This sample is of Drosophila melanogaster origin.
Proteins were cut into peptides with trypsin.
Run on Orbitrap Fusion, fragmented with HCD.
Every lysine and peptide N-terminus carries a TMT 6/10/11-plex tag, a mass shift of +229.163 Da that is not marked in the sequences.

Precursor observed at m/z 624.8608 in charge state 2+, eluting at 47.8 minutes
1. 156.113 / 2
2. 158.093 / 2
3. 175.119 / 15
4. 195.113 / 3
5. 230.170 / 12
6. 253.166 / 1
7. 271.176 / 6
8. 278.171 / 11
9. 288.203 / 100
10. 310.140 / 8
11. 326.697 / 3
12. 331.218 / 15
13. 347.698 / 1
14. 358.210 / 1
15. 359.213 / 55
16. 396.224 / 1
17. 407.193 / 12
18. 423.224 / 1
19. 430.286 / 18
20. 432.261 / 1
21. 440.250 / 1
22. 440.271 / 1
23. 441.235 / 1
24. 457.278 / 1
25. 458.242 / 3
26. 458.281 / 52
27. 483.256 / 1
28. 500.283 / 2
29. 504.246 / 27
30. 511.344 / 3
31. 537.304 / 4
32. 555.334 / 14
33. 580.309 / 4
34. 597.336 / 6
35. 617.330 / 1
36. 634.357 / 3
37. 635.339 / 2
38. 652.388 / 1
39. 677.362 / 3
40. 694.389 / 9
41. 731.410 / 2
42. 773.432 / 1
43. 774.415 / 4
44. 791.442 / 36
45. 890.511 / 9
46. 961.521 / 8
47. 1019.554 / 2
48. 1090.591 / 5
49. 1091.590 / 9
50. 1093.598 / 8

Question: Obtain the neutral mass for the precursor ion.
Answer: First m/z − 1.00728, then × 2: 1247.707 Da.

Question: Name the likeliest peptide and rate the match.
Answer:
1. EVPPPPDLR: secure

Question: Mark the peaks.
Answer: {"y(1)-NH3+": 158.093, "y(1)+": 175.119, "internal PP": 195.113, "cleaved tag": 230.170, "y(2)-NH3+": 271.176, "y(2)+": 288.203, "internal PPD": 310.140, "a(1)+": 331.218, "y(6)++": 347.698, "b(1)+": 359.213, "y(7)++": 396.224, "internal PPPD": 407.193, "internal PPDL": 423.224, "a(2)+": 430.286, "b(2)-H2O+": 440.271, "b(2)+": 458.281, "y(4)-NH3+": 483.256, "y(4)+": 500.283, "internal PPPPD": 504.246, "b(3)+": 555.334, "y(5)-NH3+": 580.309, "y(5)+": 597.336, "internal PPPPDL": 617.330, "b(4)+": 652.388, "y(6)-NH3+": 677.362, "y(6)+": 694.389, "y(7)-H2O+": 773.432, "y(7)-NH3+": 774.415, "y(7)+": 791.442, "y(8)+": 890.511, "b(7)+": 961.521}

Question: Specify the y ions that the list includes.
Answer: y1, y2, y4, y5, y6, y7 and y8.

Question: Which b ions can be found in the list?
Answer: b1, b2, b3, b4 and b7.

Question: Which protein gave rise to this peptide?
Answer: Stretchin-Mlck, isoform R (Strn-Mlck, A1ZA73), residues 1498 to 1506.

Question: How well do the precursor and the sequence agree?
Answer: Referenced to the computed m/z of 624.8611, the error is -0.5 ppm.